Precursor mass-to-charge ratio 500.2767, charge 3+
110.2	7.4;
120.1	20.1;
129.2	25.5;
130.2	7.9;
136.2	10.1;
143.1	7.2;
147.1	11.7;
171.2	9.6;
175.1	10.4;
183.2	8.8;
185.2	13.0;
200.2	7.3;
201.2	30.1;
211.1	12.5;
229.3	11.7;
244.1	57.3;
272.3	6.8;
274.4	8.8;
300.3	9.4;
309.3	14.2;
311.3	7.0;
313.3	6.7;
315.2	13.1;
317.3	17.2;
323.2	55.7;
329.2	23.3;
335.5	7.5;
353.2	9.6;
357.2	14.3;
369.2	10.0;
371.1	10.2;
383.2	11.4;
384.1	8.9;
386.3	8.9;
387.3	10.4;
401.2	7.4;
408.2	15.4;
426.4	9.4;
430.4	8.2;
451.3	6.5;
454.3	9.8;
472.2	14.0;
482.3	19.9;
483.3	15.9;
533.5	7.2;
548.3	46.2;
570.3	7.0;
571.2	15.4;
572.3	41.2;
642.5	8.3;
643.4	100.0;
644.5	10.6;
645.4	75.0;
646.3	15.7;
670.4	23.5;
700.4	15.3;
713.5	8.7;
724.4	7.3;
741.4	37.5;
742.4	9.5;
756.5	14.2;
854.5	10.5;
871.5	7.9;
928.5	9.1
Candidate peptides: {"NGHVYVALPPLYR": "near certain, 99%"}
Calculated monoisotopic mass: 1497.8092 Da
Precursor error: -0.6 ppm
Share of listed intensity explained: 39%
Backbone bonds with an ion: 9 of 12
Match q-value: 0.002
Explained peaks: 110.2 [immonium H], 136.2 [immonium Y], 175.1 [y1], 309.3 [b3], 323.2 [y5++], 371.1 [b7++], 408.2 [b4], 451.3 [y3], 548.3 [y4], 571.2 [b5], 572.3 [b11-H2O++], 645.4 [y5], 646.3 [y5 13C], 670.4 [b6], 724.4 [b7-NH3], 741.4 [b7], 742.4 [b7 13C], 854.5 [b8], 928.5 [y8]

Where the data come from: Recorded for this sample: organism: Salmonella enterica serovar Typhimurium; material: cells; medium: M9CA medium with glucose. Proteins were digested with trypsin. Run on Orbitrap Fusion Lumos. Low-resolution MS/MS; allow 0.5 m/z on fragment masses.